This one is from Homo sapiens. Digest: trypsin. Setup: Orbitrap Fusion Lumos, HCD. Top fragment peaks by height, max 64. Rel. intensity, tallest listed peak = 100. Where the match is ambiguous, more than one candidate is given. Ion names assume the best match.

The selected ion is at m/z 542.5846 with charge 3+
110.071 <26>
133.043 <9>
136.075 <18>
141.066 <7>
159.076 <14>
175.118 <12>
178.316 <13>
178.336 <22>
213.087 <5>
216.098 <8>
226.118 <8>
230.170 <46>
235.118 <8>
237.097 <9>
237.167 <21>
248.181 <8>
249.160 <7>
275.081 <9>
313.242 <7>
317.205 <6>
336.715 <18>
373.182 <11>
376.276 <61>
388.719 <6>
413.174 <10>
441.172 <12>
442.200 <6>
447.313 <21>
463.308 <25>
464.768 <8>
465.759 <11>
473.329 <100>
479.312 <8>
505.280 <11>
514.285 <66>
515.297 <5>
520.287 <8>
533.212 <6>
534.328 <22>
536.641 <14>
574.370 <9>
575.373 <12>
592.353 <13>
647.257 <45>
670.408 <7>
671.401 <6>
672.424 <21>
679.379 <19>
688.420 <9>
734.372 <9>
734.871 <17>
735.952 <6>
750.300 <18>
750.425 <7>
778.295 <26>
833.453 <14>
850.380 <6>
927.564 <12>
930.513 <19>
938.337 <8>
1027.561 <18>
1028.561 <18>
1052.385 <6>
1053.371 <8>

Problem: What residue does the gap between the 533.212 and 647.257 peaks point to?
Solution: A residue mass of 114.043, that of asparagine (N), matches the observed gap of 114.045.

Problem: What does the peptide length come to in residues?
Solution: Peptide length = 11 residues.

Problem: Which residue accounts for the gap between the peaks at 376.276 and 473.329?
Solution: The spacing comes out at 97.053. That corresponds to proline (P), residue mass 97.053.

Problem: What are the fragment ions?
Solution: 473.329 -> y2; 376.276 -> y1; 230.170 -> whole tag; 647.257 -> b5; 778.295 -> b6; 237.167 -> y2(2+); 750.300 -> a6; 373.182 -> b3; 133.043 -> C(cam) immonium; 574.370 -> y3; 688.420 -> y4; 938.337 -> b7; 670.408 -> y4-18; 533.212 -> b4

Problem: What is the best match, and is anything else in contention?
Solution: RSEC(+57.02)NMC(+57.02)NTPK(+229.16)
Posterior probability: 99%
Not ruled out: -

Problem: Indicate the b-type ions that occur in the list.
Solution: b3, b4, b5, b6 and b7.

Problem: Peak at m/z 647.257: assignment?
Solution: The m/z 647.257 peak is b5, meaning the first 5 residues (RSECN), charge 1+.

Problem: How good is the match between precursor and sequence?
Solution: The deviation from the calculated m/z of 542.5847 is -0.2 ppm.

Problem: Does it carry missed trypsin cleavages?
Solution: Missed after R1; count 1.